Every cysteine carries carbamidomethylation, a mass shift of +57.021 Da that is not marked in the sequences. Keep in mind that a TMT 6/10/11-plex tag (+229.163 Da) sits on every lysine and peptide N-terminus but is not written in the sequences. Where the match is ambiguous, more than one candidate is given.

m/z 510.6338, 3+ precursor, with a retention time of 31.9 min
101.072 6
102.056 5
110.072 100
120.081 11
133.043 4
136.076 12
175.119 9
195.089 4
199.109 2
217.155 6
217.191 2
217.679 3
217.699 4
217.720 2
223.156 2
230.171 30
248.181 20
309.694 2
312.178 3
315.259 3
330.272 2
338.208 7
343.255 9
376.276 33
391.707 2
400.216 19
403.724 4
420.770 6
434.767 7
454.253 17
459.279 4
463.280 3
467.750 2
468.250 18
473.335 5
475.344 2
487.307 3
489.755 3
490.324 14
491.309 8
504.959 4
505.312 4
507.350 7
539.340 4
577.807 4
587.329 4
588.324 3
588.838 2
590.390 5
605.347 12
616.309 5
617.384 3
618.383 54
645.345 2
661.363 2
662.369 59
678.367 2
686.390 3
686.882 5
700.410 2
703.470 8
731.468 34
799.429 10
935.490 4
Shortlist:
- LFQIHGNDK	99%
PTMs: only the fixed ones | Theoretical neutral mass: 1528.8768 Da | Error: +1.8 ppm | Protein's organism: Rattus norvegicus | Neutral mass: 1528.880 Da | Order not shown by the fragments: none
Peak annotations: {"110.072": "imm H", "662.369": "y4", "618.383": "b3", "731.468": "b4", "376.276": "y1", "230.171": "tag ion", "400.216": "y5++", "490.324": "b2", "605.347": "y3", "120.081": "imm F", "799.429": "y5", "343.255": "b1", "491.309": "y2", "703.470": "a4", "434.767": "b5++", "101.072": "imm Q", "590.390": "a3", "195.089": "int. HG", "504.959": "p-NH3+++", "463.280": "b6++", "315.259": "a1", "588.324": "y3-NH3", "645.345": "y4-NH3", "391.707": "y5-NH3++"}

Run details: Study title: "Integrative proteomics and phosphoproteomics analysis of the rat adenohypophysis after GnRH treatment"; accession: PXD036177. In terms of species, the sample is from Rattus norvegicus. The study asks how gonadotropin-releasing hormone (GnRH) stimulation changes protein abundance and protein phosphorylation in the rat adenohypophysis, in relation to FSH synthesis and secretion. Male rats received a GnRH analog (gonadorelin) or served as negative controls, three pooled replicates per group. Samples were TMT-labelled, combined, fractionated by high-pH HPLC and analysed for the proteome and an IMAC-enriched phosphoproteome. Experimental condition: material: adenohypophysis; multiplexed conditions: negative control and GnRH (gonadorelin) treated. The sample was digested using trypsin. Data were collected with HCD fragmentation on Q Exactive HF.